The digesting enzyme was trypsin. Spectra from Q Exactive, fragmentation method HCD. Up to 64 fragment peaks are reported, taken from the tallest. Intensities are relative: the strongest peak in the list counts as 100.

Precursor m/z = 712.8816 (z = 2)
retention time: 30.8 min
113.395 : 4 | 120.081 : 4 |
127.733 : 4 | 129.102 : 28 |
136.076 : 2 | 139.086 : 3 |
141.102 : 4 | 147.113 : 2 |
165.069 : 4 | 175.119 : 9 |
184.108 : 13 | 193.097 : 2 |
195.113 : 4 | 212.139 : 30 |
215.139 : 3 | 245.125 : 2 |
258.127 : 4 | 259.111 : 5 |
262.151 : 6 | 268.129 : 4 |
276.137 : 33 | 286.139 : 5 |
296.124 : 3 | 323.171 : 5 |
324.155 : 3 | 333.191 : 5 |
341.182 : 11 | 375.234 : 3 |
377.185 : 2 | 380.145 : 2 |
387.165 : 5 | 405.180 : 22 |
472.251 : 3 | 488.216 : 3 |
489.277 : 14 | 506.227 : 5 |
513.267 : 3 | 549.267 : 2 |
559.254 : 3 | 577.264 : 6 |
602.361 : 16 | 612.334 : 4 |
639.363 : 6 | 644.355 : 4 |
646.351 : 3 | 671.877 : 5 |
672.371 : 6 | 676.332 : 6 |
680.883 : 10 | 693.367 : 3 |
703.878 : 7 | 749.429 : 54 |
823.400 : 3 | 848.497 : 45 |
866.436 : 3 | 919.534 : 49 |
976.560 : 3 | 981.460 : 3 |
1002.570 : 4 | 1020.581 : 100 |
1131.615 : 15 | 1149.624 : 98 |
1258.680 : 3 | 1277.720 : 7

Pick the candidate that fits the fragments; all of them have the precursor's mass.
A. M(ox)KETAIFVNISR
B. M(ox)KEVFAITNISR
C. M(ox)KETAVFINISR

C fits best. Matched b and y ion counts: 14 for A, 10 for B and 18 for C.

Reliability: 99%
Fragment assignments: 175.119 = y1+; 262.151 = y2+; 375.234 = y3+; 489.277 = y4+; 602.361 = y5+; 749.429 = y6+; 848.497 = y7+; 919.534 = y8+; 1020.581 = y9+; 1149.624 = y10+; 1277.720 = y11+; 639.363 = y11++; 276.137 = b2+; 405.180 = b3+; 506.227 = b4+; 577.264 = b5+; 676.332 = b6+; 823.400 = b7+; 245.125 = y2-NH3+; 472.251 = y4-NH3+; 1002.570 = y9-H2O+; 1131.615 = y10-H2O+; 212.139 = b2-CH4SO+; 258.127 = b2-H2O+; 259.111 = b2-NH3+; 341.182 = b3-CH4SO+; 387.165 = b3-H2O+; 488.216 = b4-H2O+; 513.267 = b5-CH4SO+; 559.254 = b5-H2O+; 612.334 = b6-CH4SO+; 377.185 = a3+; 549.267 = a5+; 680.883 = prec-CH4SO++; 703.878 = prec-H2O++; 120.081 = imm F